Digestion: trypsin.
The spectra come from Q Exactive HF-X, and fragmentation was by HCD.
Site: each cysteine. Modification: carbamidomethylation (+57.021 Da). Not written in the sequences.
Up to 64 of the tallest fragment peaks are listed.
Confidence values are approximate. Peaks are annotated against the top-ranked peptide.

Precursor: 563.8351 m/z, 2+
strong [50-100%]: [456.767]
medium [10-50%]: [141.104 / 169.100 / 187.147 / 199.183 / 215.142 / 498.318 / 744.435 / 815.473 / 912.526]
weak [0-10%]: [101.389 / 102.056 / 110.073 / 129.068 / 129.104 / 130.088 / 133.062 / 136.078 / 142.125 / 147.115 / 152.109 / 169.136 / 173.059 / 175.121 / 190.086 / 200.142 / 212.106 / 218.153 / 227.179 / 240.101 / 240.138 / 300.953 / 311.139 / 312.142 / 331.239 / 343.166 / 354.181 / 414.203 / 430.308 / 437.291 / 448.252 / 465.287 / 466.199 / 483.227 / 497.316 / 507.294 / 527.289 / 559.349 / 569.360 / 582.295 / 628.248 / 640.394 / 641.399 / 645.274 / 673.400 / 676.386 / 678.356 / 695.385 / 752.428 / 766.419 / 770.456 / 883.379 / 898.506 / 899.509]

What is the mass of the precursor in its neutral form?
Evaluating 2 × (m/z − 1.00728) gives 1125.656 Da.

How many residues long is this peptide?
Its length is 11 residues.

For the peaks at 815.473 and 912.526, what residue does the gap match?
Measured gap 97.053 versus residue mass 97.053: a match to proline (P).

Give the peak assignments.
147.115 [y1 +K]; 218.153 [y2 +A]; 331.239 [y3 +I]; 430.308 [y4 +V]; 559.349 [y5 +E]; 673.400 [y6 +N]; 744.435 [y7 +A]; 815.473 [y8 +A]; 912.526 [y9 +P]; 456.767 [y9(2+)]; 507.294 [y10(2+) +T]; 215.142 [b2 +IT]; 129.104 [y1-18]; 130.088 [y1-17]; 200.142 [y2-18]; 448.252 [y9-17(2+)]; 187.147 [a2]; 141.104 [internal PA-28]; 169.100 [internal PA]; 240.138 [internal PAA]; 343.166 [internal NEV]; 354.181 [internal PAAN]; 414.203 [internal ANEV]; 483.227 [internal PAANE]; 582.295 [internal PAANEV]; 102.056 [imm E]

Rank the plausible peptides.
ITPAANEVIAK [secure]